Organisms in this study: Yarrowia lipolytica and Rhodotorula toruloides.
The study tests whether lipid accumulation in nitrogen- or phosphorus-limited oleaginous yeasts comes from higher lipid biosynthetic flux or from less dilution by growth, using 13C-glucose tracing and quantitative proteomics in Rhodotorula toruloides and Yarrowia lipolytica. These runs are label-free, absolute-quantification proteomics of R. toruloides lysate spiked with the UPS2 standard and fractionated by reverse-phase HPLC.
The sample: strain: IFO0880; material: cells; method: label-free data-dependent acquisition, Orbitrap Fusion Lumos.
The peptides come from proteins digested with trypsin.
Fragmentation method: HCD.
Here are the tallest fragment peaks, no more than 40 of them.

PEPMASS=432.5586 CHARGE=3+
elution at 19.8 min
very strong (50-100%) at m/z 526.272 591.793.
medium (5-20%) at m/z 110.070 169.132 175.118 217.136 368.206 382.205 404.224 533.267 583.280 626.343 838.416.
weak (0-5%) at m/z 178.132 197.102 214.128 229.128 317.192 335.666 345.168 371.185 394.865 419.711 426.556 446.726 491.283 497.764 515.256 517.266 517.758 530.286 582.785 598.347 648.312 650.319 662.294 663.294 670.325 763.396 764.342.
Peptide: LMGRPAHESAAR
How sure: high
PTMs: none | Molecular formula: C53H90N20O16S | Calculated monoisotopic mass: 1294.6564 Da | Bond coverage: 10 of 11 | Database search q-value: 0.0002 | Order not fixed by the main ion series: none
Fragment annotation: imm H = 110.07 | y_1 = 175.12 | internal GR = 214.13 | a_2 = 217.14 | y_2-NH3 = 229.13 | y_3 = 317.19 | y_6(2+) = 335.67 | internal MGR = 345.17 | y_7(2+) = 371.19 | b_7(2+) = 382.21 | y_11(3+) = 394.87 | y_4 = 404.22 | y_8(2+) = 419.71 | precursor-H2O(3+) = 426.56 | b_8(2+) = 446.73 | y_9(2+) = 497.76 | y_5-H2O = 515.26 | y_10-H2O(2+) = 517.27 | y_10-NH3(2+) = 517.76 | y_10(2+) = 526.27 | y_5 = 533.27 | y_11-H2O(2+) = 582.79 | y_11-NH3(2+) = 583.28 | y_11(2+) = 591.79 | a_6 = 598.35 | b_6 = 626.34 | y_6 = 670.33 | b_7 = 763.40 | y_8 = 838.42